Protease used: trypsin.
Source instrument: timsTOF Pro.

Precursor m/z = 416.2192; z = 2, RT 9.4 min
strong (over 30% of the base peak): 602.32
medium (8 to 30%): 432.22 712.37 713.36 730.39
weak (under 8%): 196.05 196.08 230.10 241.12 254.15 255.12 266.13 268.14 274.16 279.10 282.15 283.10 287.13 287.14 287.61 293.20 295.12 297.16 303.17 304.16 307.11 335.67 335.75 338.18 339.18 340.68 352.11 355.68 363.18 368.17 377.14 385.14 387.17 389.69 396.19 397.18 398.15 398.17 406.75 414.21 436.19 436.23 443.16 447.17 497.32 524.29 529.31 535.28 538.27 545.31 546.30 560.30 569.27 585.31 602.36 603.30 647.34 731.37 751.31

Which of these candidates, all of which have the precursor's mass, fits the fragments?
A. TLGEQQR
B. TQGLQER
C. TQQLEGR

The answer is B. b and y ions matched in the spectrum: 2 for A, 6 for B and 2 for C.

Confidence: firm
Ions assigned:
| m/z | ion |
|---|---|
| 304.16 | y2 |
| 432.22 | y3 |
| 545.31 | y4 |
| 602.32 | y5 |
| 730.39 | y6 |
| 287.14 | b3 |
| 414.21 | y3-18 |
| 712.37 | y6-18 |
| 713.36 | y6-17 |